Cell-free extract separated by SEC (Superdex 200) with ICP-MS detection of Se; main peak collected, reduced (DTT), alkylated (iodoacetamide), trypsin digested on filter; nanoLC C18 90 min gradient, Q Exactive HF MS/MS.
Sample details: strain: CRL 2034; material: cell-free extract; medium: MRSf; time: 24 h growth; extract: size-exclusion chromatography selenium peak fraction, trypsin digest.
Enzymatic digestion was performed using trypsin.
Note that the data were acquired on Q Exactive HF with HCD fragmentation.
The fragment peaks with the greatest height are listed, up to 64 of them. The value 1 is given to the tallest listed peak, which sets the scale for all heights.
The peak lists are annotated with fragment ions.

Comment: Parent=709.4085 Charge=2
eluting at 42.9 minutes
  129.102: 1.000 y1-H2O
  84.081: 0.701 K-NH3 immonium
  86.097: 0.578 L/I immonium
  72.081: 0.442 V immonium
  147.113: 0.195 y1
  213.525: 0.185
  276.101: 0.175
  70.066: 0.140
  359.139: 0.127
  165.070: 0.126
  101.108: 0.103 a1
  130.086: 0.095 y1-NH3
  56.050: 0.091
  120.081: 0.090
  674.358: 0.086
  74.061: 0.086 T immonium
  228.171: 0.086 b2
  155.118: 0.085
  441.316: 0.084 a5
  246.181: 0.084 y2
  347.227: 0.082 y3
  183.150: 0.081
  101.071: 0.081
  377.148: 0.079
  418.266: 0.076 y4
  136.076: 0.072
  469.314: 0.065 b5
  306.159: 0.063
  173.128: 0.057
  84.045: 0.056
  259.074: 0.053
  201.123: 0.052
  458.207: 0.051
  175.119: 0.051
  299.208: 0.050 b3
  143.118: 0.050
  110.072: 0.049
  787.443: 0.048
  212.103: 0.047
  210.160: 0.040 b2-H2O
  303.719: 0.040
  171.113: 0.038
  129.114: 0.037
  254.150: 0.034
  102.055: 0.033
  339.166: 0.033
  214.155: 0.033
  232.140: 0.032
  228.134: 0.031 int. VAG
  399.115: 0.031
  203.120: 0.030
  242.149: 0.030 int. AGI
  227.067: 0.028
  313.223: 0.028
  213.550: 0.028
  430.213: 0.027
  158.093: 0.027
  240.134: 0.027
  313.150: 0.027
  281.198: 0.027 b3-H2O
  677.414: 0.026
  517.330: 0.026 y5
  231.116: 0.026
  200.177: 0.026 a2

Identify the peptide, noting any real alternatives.
KVAGIGDM[+15.9949]IVATVK [near certain]

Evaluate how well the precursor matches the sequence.
By calculation the m/z is 709.4078, which means an error of +1.0 ppm.

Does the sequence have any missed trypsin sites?
The number of missed sites is 1: after K1.

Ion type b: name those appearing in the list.
b2, b3 and b5.

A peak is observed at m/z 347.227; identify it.
The ion y3 gives the peak at m/z 347.227; it corresponds to the last 3 residues (TVK), charge 1+.